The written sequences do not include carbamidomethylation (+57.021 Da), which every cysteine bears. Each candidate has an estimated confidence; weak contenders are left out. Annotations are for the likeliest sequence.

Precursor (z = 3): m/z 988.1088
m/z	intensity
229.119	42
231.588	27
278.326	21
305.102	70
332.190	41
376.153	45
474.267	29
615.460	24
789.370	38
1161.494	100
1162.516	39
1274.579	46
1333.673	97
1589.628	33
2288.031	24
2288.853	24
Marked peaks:
y3	332.190
y5	474.267
y8	789.370
y11	1161.494
y12	1274.579
b2	229.119
b3	376.153
Peptide matches:
#1 DIM[+15.9949]YGNEQHEWGLVINEEDEAAAGQK (90%)
Mods: oxidation on M3 | Elemental formula: C126H188N34O47S | Error: -1.4 ppm | Share of listed intensity explained: 49% | Backbone bonds with an ion: 7 of 25 | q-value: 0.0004 | Protein's organism: Sordaria macrospora

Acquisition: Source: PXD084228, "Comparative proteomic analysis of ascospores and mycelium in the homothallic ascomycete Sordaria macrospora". Derived from Sordaria macrospora. The sample: genotype: wild type; medium: SWG medium. The protease used was trypsin. How were the spectra acquired? On Q Exactive HF, using HCD.